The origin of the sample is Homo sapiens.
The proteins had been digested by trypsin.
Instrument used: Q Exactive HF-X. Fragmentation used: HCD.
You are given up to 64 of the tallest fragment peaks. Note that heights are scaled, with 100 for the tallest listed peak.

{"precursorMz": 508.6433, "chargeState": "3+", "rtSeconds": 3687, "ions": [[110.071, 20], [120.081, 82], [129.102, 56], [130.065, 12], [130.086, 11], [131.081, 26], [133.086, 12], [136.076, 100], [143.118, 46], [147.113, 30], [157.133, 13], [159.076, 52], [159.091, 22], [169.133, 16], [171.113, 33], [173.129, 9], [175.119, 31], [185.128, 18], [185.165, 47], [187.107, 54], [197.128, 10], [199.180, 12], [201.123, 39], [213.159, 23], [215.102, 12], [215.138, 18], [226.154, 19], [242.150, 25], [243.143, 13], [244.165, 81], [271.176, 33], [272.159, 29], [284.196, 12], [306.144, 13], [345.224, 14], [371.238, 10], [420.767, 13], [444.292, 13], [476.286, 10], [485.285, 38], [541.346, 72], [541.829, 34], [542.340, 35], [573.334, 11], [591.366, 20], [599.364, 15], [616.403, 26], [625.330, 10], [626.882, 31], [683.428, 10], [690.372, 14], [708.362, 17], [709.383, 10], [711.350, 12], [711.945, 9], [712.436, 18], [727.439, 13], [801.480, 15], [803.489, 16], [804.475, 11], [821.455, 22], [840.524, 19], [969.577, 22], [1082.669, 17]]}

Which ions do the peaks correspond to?
* 129.102 = y1-H2O
* 130.086 = y1-NH3
* 131.081 = a2
* 147.113 = y1
* 159.076 = b2
* 226.154 = y2-H2O
* 242.150 = GLA internal
* 244.165 = y2
* 272.159 = b3
* 284.196 = LAV internal
* 420.767 = y7(2+)
* 476.286 = y8-H2O(2+)
* 485.285 = y8(2+)
* 541.829 = y9(2+)
* 591.366 = y10(2+)
* 626.882 = y11(2+)
* 683.428 = y12(2+)
* 711.945 = y13(2+)
* 727.439 = y6
* 840.524 = y7
* 969.577 = y8
* 1082.669 = y9

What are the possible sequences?
1. TGLAVLELQNKLPK, very strong

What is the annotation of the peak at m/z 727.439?
What appears at m/z 727.439 is y6, namely the last 6 residues (QNKLPK), charge 1+.

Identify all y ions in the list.
y1, y2, y6, y7, y8, y9, y10, y11, y12 and y13.